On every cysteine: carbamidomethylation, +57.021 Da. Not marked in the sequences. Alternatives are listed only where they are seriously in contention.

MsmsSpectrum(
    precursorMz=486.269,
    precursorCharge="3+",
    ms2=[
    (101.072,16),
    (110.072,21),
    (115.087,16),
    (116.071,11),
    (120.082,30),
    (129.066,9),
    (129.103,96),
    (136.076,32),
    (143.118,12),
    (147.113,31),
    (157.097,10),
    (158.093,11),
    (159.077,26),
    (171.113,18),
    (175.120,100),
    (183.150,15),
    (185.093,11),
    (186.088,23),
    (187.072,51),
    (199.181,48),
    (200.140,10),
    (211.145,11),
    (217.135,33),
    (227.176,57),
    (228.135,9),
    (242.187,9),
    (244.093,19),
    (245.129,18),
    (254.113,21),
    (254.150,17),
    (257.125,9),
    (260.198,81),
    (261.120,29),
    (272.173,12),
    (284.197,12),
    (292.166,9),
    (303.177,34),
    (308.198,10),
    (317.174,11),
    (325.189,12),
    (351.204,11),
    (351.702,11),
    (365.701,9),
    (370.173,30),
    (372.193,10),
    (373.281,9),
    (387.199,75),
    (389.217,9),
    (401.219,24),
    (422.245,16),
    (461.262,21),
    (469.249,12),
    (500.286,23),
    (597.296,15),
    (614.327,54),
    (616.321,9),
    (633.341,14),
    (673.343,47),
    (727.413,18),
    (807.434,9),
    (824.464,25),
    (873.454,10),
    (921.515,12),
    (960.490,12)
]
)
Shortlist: {"YKPFPPLNLPDR": "confident, 98%"}
Modifications: none | Molecular formula: C70H105N17O17 | Theoretical neutral mass: 1455.7874 Da | Intensity explained: 37% | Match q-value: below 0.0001 | Measured neutral mass: 1455.785 Da | Residues the ladder does not order: Y1-K2, P10-D11
Labelled peaks:
imm. F	120.082
imm. Y	136.076
y1-NH3	158.093
y1	175.120
b2	292.166
int PPL	308.198
b5^2+	317.174
int PLN	325.189
b6^2+	365.701
y3-NH3	370.173
b3-NH3	372.193
y3	387.199
b3	389.217
b7^2+	422.245
y8^2+	461.262
y4	500.286
y5-NH3	597.296
y5	614.327
b5	633.341
y6	727.413
y7-NH3	807.434
y7	824.464
y8	921.515

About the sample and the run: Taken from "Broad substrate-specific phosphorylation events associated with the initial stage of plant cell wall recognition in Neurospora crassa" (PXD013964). The sample is from Neurospora crassa. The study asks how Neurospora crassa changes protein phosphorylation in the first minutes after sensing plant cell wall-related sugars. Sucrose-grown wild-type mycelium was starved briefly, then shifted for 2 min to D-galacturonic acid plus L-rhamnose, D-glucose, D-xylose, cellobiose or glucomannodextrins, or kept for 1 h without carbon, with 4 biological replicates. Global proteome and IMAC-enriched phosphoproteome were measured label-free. The sample: strain: FGSC 2489; genotype: wild type; medium: Vogel's salts, pre-grown on 2% sucrose; treatment: cellobiose; dose: 0.5%; time: 2 minute. Peptides were generated by digestion with trypsin. Measured on Q Exactive.